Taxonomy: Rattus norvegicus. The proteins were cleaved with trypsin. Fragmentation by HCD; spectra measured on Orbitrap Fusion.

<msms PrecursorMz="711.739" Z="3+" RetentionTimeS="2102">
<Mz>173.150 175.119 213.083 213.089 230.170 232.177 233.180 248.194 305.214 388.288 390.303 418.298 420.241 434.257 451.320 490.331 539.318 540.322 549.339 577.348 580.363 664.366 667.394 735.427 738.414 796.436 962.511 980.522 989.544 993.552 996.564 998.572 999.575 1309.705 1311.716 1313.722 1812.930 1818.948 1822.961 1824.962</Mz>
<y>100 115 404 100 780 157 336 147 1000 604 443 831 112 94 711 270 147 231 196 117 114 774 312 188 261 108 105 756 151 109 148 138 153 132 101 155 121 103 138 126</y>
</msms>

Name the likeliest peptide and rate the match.
#1 [+304.2071]-LMDGK[+304.2071]PSESEK[+304.2071] | 0.99

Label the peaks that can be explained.
305.214 is tag ion, 418.298 is b1, 664.366 is b3, 980.522 is y6, 451.320 is y1, 390.303 is a1, 667.394 is y3, 490.331 is GK[+304.2071] internal, 549.339 is b2, 735.427 is y8^2, 577.348 is b5^2, 580.363 is y2, 796.436 is y4, 962.511 is y6-H2O